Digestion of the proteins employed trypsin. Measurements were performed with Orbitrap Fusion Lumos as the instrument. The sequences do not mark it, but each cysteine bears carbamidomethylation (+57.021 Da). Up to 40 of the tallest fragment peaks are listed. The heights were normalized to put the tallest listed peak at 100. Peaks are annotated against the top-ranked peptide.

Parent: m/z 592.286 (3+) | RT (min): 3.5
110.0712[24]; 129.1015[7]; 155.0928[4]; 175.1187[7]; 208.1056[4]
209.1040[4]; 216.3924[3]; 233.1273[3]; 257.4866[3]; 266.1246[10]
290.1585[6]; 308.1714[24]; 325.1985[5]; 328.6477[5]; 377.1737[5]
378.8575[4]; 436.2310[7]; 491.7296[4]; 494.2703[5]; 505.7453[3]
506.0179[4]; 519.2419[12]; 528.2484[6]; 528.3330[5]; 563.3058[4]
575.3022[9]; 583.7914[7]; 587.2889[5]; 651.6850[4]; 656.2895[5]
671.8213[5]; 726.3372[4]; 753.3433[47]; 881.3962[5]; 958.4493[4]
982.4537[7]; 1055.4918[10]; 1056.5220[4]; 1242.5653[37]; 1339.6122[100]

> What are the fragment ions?
110.07 H immonium, 175.12 y1, 209.10 int(AH), 266.12 int(HQ), 290.16 b3-H2O, 308.17 b3, 328.65 y5++, 377.17 y6++, 436.23 b4, 491.73 y8++, 519.24 y4, 656.29 y5, 753.34 y6, 881.40 y7, 982.45 y8, 1242.57 y10, 1339.61 y11

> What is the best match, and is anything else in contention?
VAHQPPYTQPHCSPR (0.99)

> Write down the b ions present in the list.
b3 and b4.

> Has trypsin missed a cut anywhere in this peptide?
No missed sites.

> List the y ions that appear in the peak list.
y1, y4, y5, y6, y7, y8, y10 and y11.